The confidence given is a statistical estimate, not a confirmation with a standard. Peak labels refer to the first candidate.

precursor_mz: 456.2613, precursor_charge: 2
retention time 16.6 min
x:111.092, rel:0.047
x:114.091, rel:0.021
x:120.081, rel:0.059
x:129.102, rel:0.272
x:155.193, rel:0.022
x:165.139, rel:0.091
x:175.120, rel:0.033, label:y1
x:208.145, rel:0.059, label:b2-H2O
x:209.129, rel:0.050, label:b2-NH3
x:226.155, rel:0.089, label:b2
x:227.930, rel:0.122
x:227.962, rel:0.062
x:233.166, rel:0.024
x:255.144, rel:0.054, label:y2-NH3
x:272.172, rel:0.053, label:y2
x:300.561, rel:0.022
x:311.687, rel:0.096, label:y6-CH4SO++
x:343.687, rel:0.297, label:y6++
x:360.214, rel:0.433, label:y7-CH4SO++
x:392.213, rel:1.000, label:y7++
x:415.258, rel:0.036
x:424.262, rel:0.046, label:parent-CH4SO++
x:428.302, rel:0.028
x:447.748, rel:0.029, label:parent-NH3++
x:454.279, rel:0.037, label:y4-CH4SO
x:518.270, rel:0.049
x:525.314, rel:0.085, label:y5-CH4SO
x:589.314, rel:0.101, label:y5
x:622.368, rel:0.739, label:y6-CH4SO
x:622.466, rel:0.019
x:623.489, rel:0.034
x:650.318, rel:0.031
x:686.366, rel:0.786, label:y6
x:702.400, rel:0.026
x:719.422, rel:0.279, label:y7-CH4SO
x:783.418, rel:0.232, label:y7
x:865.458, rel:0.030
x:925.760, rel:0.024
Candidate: KPPAM[Oxidation]VPR
Probability correct: 99%
Modified residues: oxidation on M5
Molecular formula: C40H70N12O10S
Calculated monoisotopic mass: 910.5059 Da
Matched intensity: 82%
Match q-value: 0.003
Source protein: Glutathione S-transferase kappa (Gstk1, A0AAX6RII6)
Peptide ends: one end was not made by the enzyme

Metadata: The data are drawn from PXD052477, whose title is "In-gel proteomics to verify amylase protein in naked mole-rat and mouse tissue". Species in the dataset: Mus musculus and Heterocephalus glaber. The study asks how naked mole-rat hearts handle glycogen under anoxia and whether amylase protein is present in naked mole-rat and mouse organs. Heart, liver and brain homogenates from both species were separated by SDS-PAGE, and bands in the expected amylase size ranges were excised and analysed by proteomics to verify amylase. Sample conditions: extract: in-gel tryptic digest. Digested with trypsin. Run on Orbitrap Exploris 480, fragmented with HCD.